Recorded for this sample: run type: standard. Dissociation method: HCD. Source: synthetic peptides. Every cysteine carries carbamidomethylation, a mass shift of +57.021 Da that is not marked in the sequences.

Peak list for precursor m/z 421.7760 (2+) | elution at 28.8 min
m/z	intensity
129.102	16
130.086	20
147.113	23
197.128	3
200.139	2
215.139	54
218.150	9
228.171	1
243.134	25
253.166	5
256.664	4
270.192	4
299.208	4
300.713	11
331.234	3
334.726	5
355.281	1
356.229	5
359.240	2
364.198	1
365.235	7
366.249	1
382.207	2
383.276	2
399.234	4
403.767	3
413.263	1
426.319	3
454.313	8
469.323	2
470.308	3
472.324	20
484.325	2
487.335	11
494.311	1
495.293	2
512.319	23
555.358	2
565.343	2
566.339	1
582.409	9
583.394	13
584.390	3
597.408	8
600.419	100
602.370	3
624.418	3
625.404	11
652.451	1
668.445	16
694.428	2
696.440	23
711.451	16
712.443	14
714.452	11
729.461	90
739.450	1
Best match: LELRIAK - 0.99
Elemental formula: C38H71N11O10; Error: -1.3 ppm; Explained intensity: 83%; Bond coverage: 6 of 6
Peak identities:
m/z 129.102: y1-H2O
m/z 130.086: y1-NH3
m/z 147.113: y1
m/z 200.139: y2-H2O
m/z 215.139: a2
m/z 218.150: y2
m/z 243.134: b2
m/z 256.664: b4^2
m/z 270.192: int LR
m/z 300.713: y5^2
m/z 331.234: y3
m/z 356.229: y6-H2O^2
m/z 365.235: y6^2
m/z 383.276: int LRI
m/z 399.234: int ELR
m/z 413.263: precursor-NH3^2
m/z 454.313: int LRIA
m/z 469.323: y4-H2O
m/z 470.308: y4-NH3
m/z 484.325: a4
m/z 487.335: y4
m/z 494.311: b4-H2O
m/z 495.293: b4-NH3
m/z 512.319: b4
m/z 583.394: y5-NH3
m/z 597.408: a5
m/z 600.419: y5
m/z 625.404: b5
m/z 668.445: a6
m/z 696.440: b6
m/z 711.451: y6-H2O
m/z 729.461: y6